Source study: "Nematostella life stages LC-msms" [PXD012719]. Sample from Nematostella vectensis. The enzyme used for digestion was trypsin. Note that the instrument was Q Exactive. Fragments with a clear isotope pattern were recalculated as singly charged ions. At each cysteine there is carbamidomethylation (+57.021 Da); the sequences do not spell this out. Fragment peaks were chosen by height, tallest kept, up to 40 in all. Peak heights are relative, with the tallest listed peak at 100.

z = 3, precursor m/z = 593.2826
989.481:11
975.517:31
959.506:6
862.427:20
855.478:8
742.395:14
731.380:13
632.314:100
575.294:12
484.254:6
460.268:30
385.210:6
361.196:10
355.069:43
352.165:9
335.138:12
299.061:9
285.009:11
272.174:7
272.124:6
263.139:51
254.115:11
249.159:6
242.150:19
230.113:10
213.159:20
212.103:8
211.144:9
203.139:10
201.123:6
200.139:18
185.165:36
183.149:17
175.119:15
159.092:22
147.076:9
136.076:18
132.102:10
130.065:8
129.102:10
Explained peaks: y1 at 175.119; y2 at 361.196; y3 at 460.268; y4 at 575.294; y5 at 632.314; y6 at 731.380; y9 at 989.481; b3 at 272.124; b4 at 385.210; b3-H2O at 254.115; a2 at 147.076; internal-SPIW at 484.254; imm. W at 159.092
Leading candidate: SSPIWSMGSNVGDVWR
Reliability: 99%
Other possibilities: none
Chemical formula: C78H116N22O24S | Backbone bonds with an ion: 9 of 15 | Source protein: Uncharacterized protein (NEMVEDRAFT_v1g198667, A7RL30) | Order taken from the database: S1-P3, W5-M7, G8-N10